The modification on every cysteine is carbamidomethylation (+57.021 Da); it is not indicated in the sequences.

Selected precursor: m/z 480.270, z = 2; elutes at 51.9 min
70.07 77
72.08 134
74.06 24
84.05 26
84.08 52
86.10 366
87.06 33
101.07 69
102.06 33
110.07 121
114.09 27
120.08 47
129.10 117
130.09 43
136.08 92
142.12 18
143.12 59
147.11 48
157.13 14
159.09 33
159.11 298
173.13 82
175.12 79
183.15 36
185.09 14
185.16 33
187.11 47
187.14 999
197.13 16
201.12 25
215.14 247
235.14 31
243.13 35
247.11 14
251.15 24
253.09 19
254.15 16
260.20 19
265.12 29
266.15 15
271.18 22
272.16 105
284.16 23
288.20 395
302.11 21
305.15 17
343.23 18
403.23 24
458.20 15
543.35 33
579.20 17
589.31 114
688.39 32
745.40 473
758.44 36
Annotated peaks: immonium V at 72.08, a1 at 74.06, immonium L/I at 86.10, immonium W at 159.09, y1 at 175.12, a2 at 187.14, b2-H2O at 197.13, b2 at 215.14, b3-H2O at 254.15, y2-NH3 at 271.18, b3 at 272.16, y2 at 288.20, internal WD at 302.11, y3 at 403.23, internal GVWD at 458.20, y4 at 589.31, y6 at 745.40
Candidate sequences:
#1 TLGVWDLR, probability 0.99
Mods: none
Monoisotopic mass: 958.5236 Da
Intensity explained: 63%
Precursor neutral mass: 958.525 Da

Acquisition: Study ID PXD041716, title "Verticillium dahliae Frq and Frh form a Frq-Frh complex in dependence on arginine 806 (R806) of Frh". The material is from Verticillium dahliae JR2. Mycelia grown 2 days in simulated xylem medium in light; GFP-trap pull-down; chloroform-methanol extraction; trypsin digestion with RapiGest; StageTip cleanup; LC-MS/MS on Q Exactive HF (HCD); MaxQuant/Perseus label-free analysis. Experimental condition: strain: JR2; material: mycelium; medium: simulated xylem medium (liquid); time: 2 days. Proteins were digested with trypsin. Spectra were recorded on Q Exactive HF using HCD fragmentation.